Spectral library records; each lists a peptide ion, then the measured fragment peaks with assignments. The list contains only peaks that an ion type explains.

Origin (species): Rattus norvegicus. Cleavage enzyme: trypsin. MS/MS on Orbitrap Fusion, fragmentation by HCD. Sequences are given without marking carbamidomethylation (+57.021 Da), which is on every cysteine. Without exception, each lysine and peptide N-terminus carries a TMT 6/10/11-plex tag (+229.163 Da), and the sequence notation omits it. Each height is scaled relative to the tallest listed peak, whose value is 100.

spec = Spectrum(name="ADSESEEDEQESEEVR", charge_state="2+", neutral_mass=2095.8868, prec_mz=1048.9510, peaks=[(158.092, 36, "y1-NH3"), (175.119, 93, "y1"), (199.071, 19, "SE-H2O internal"), (217.082, 30, "SE internal"), (230.170, 100, "intact tag"), (240.098, 16, "EQ-H2O internal"), (245.076, 13, "ED internal"), (257.161, 20, "y2-NH3"), (258.109, 22, "EQ internal"), (259.092, 17, "EE internal"), (273.213, 27, "a1"), (274.188, 93, "y2"), (301.207, 42, "b1"), (328.114, 27, "ESE-H2O internal"), (346.125, 27, "ESE internal"), (403.230, 32, "y3"), (416.235, 91, "b2"), (503.268, 23, "b3"), (604.315, 28, "a4"), (619.305, 48, "y5"), (632.309, 54, "b4"), (691.344, 16, "a5"), (719.341, 36, "b5"), (820.391, 22, "a6"), (848.386, 49, "b6"), (858.392, 12, "y7-H2O"), (876.407, 33, "y7"), (977.427, 32, "b7"), (987.438, 28, "y8-H2O"), (1005.449, 90, "y8"), (1039.944, 17, "parent-H2O++"), (1074.443, 12, "b8-H2O"), (1092.454, 83, "b8"), (1120.476, 15, "y9"), (1221.497, 27, "b9"), (1465.594, 12, "y12")])
Reliability: very high

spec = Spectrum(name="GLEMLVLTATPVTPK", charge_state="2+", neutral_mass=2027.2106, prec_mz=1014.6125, peaks=[(230.170, 100, "intact tag"), (287.192, 16, "b1"), (298.177, 14, "TPV internal"), (372.282, 15, "a2"), (376.276, 49, "y1"), (400.276, 15, "b2"), (473.329, 94, "y2"), (501.325, 12, "a3"), (529.319, 63, "b3"), (574.377, 28, "y3"), (632.364, 20, "a4"), (660.360, 87, "b4"), (745.447, 23, "a5"), (770.500, 15, "y5"), (773.444, 97, "b5"), (872.512, 68, "b6"), (985.598, 26, "b7"), (1068.636, 9, "b8-H2O"), (1086.643, 11, "b8")])
Reliability: very high

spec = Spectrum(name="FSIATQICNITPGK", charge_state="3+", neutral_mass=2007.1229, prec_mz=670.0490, peaks=[(120.081, 4, "immonium F"), (133.043, 7, "immonium C(cam)"), (230.113, 6, "TQ internal"), (230.170, 38, "intact tag"), (265.678, 15, "y3++"), (275.081, 13, "CN internal"), (376.276, 27, "y1"), (377.239, 8, "b1"), (388.165, 8, "ICN internal"), (433.297, 33, "y2"), (464.271, 27, "b2"), (530.350, 100, "y3"), (549.359, 9, "a3"), (559.344, 6, "b3-H2O"), (577.355, 40, "b3"), (631.397, 38, "y4"), (648.392, 57, "b4"), (731.429, 17, "b5-H2O"), (749.440, 27, "b5"), (849.503, 10, "a6"), (859.487, 14, "b6-H2O"), (877.497, 45, "b6"), (990.581, 10, "b7")])
Reliability: very high

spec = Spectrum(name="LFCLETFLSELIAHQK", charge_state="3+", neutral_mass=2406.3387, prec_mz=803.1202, peaks=[(120.081, 40, "immonium F"), (209.103, 10, "AH internal"), (217.082, 7, "SE internal"), (230.170, 100, "intact tag"), (315.259, 11, "a1"), (321.201, 16, "y3++"), (343.254, 15, "b1"), (376.276, 63, "y1"), (486.323, 8, "y2-H2O"), (487.308, 13, "y2-NH3"), (490.323, 13, "b2"), (504.335, 34, "y2"), (641.393, 20, "y3"), (650.354, 23, "b3"), (712.430, 26, "y4"), (763.437, 14, "b4"), (892.480, 35, "b5"), (975.517, 13, "b6-H2O"), (993.528, 30, "b6"), (1122.586, 9, "b7-H2O"), (1140.595, 18, "b7")])
Reliability: very high